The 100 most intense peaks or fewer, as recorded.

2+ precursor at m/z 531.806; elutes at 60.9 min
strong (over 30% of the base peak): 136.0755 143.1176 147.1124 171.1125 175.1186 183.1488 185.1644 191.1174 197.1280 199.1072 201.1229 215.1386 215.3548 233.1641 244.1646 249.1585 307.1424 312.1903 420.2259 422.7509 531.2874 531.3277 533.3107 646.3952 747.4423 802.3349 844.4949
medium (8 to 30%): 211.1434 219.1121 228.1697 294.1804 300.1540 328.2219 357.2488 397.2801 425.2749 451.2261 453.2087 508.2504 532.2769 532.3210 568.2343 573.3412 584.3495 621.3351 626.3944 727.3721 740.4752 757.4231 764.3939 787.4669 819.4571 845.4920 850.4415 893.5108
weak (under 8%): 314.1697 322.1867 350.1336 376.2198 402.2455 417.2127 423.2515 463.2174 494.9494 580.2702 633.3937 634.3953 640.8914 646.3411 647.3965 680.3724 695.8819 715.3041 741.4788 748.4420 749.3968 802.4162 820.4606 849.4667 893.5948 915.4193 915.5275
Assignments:
mz,ion
747.4423,y6
307.1424,y2
191.1174,a2
646.3952,y5
422.7509,y7++
147.1124,y1
420.2259,y3
844.4949,y7
312.1903,PTI internal
425.2749,PTII internal
294.1804,PTI-H2O internal
219.1121,b2
845.4920,y7 M+1
328.2219,TII internal
748.4420,y6 M+1
417.2127,b4
647.3965,y5 M+1
423.2515,y7++ M+1
915.5275,y8
Peptide call: FAPTIIIC[Carbamidomethyl]K
Confidence: confident, 99%
Chemical formula: C50H83N11O12S
Calculated monoisotopic mass: 1061.5943 Da

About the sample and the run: Proteins were digested with trypsin. Instrument | Q Exactive.